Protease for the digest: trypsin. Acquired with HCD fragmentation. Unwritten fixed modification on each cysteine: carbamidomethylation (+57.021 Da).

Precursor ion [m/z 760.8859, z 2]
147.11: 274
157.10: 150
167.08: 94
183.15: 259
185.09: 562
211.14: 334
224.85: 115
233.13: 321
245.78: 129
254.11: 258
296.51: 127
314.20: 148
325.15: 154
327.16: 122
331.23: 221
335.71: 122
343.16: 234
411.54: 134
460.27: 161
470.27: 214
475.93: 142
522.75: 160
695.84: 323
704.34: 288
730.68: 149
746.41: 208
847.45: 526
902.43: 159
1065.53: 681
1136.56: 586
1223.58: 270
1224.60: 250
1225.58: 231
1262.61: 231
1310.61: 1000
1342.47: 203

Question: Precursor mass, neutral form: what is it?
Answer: 1519.757 Da. Working: subtract the proton mass 1.00728 from the m/z, then multiply by 2.

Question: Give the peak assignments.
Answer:
ion	m/z
y1	147.11
y3	331.23
y4	460.27
y7	746.41
y8	847.45
y10	1065.53
y11	1136.56
y12	1223.58
y13	1310.61
y14 2+	704.34
b2	211.14
y3-NH3	314.20
y14-NH3 2+	695.84
a2	183.15
PS-CO internal	157.10
PS-H2O internal	167.08
PS internal	185.09
PSSA internal	343.16

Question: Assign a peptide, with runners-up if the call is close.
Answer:
* LPSSASMTNATEAIK	high

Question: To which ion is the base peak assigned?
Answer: m/z 1310.61, ion y13, the last 13 residues (SSASMTNATEAIK), charge 1+.